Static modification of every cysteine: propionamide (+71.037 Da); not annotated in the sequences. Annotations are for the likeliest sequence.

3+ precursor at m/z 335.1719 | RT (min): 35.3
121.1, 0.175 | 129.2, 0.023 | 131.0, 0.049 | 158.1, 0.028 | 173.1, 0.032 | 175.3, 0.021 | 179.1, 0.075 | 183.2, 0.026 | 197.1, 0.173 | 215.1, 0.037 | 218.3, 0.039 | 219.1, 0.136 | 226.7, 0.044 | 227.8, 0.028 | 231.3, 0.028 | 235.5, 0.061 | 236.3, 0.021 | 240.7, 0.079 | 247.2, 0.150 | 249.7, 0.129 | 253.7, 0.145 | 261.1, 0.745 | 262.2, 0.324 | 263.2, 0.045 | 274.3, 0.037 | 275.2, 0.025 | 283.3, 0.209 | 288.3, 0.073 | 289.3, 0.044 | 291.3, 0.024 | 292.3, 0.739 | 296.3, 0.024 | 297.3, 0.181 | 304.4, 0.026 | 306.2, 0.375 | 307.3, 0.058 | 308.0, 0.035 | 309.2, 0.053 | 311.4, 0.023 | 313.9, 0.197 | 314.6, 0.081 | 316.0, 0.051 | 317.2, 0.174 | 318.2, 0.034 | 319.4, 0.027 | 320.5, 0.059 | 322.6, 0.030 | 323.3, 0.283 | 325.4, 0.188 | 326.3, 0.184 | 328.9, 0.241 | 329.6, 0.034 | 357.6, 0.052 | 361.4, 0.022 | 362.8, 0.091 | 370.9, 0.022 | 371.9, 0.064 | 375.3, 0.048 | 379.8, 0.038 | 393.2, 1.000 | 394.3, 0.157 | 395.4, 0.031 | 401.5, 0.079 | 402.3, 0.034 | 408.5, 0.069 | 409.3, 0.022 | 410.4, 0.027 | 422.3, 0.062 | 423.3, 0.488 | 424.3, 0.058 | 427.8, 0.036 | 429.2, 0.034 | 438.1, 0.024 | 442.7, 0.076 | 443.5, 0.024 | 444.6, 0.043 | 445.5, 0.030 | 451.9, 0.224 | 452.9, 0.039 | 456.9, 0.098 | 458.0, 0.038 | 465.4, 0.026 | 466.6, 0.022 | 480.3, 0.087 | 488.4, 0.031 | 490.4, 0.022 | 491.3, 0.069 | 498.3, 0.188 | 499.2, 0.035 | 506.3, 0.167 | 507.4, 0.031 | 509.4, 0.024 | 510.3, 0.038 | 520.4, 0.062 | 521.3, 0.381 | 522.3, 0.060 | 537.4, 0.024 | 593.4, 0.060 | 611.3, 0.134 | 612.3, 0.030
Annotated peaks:
197.1: y3++
249.7: b5++
253.7: y4++
262.2: y2
297.3: b6-H2O++
306.2: b6++
362.8: b7-H2O++
393.2: y3
394.3: y3 isotope
451.9: y8++
498.3: b5
499.2: b5 isotope
506.3: y4
507.4: y4 isotope
611.3: b6
612.3: b6 isotope
Leading candidate: TSHTAIMSR
How sure: 0.99
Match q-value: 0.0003 | Source protein: Phosphoenolpyruvate-protein phosphotransferase (ptsI, Q183J1) | Position in protein: 186-194 | Organism: Clostridioides difficile

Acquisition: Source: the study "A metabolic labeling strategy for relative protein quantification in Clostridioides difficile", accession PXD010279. The sample was obtained from Clostridioides difficile 630. Sample conditions: strain: 630Δerm; material: cells; extract: cytosolic protein fraction; medium: brain heart infusion (BHI) complex medium; time: late exponential phase; internal standard: 15N-labelled cells grown on 15N-CDCM. The protease used was trypsin. Recorded with CID fragmentation (instrument: LTQ Orbitrap Velos). MS2 resolution: low (0.5 m/z tolerance).